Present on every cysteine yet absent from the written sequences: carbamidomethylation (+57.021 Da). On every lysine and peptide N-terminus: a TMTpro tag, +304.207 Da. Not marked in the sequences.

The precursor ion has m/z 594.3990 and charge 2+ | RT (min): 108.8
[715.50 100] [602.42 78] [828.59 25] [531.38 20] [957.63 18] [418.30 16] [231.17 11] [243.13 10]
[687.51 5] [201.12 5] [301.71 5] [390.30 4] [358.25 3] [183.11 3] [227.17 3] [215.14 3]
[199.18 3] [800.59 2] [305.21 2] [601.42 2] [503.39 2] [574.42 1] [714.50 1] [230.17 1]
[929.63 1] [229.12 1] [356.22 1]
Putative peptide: LIALLEVL
Posterior probability: 99%
Modifications: only the fixed ones | Molecular formula: C51[13C]7H103N9[15N]2O14 | Calculated monoisotopic mass: 1186.7862 Da | Matched intensity: 95% | Cleavages seen: 6 of 7 | Stretches of unproven order: V7-L8
Identified fragments:
- 199.18: int LL-28
- 201.12: int EV-28
- 215.14: int LE-28
- 227.17: int LL
- 229.12: int EV
- 231.17: y2
- 243.13: int LE
- 305.21: intact tag
- 356.22: int LLE
- 390.30: a1
- 418.30: b1
- 503.39: a2
- 531.38: b2
- 574.42: a3
- 602.42: b3
- 687.51: a4
- 715.50: b4
- 800.59: a5
- 828.59: b5
- 929.63: a6
- 957.63: b6

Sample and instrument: The sample was sourced from Homo sapiens. Digestion was done with trypsin. Fragmentation by HCD; spectra measured on Orbitrap Exploris 480.